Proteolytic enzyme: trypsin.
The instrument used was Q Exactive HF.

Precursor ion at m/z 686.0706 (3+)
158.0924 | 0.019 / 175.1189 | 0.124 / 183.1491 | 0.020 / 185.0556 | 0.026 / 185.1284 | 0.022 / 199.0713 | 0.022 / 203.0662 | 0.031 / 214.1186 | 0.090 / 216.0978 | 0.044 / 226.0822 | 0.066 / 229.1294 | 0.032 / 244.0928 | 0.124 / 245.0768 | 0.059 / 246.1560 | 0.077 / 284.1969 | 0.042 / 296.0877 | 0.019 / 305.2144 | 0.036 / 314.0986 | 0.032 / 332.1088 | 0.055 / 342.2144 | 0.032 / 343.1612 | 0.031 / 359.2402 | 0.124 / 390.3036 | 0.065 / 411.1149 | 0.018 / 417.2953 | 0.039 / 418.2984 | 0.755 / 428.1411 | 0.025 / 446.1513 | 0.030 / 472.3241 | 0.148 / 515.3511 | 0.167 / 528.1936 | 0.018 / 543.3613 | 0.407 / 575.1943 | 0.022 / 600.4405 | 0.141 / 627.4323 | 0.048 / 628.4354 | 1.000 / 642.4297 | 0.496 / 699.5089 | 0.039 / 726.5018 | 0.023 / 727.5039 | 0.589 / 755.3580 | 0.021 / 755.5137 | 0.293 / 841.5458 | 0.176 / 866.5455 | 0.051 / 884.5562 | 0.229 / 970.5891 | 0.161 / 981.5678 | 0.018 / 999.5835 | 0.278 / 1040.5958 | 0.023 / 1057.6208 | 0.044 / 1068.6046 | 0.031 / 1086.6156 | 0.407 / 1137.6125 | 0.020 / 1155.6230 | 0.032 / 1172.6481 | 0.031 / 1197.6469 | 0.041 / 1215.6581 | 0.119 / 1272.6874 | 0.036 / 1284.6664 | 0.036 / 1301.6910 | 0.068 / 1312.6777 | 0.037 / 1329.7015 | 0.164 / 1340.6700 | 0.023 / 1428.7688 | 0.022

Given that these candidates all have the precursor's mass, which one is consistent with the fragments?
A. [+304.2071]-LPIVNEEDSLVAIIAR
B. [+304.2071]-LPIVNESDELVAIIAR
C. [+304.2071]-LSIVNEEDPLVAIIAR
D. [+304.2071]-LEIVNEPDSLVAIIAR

The answer is B.

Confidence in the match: 0.99
Assigned peaks: 628.44 [b3]; 418.30 [b1]; 727.50 [b4]; 642.43 [y6]; 543.36 [y5]; 1086.62 [y10]; 755.51 [y7]; 999.58 [y9]; 884.56 [y8]; 841.55 [b5]; 515.35 [b2]; 1329.70 [y12]; 970.59 [b6]; 472.32 [y4]; 600.44 [a3]; 244.09 [internal-NE]; 175.12 [y1]; 359.24 [y3]; 1215.66 [y11]; 214.12 [internal-VN]; 246.16 [y2]; 1301.69 [b9]; 226.08 [internal-NE-H2O]; 390.30 [a1]; 245.08 [internal-DE]; 332.11 [internal-ESD]; 866.55 [y8-H2O]; 1057.62 [b7]; 216.10 [internal-NE-CO]; 284.20 [internal-LVA]; 1197.65 [y11-H2O]; 699.51 [a4]; 1312.68 [y12-NH3]; 305.21 [tag ion]; 1284.67 [b9-NH3]; 1155.62 [b8-NH3]; 314.10 [internal-ESD-H2O]; 342.21 [y3-NH3]; 229.13 [y2-NH3]; 203.07 [internal-SD]; 1068.60 [y10-H2O]; 1172.65 [b8]; 343.16 [internal-VNE]; 446.15 [internal-NESD]; 185.06 [internal-SD-H2O]; 1040.60 [b7-NH3]; 1428.77 [y13]; 185.13 [internal-AI]; 158.09 [y1-NH3]; 981.57 [y9-H2O]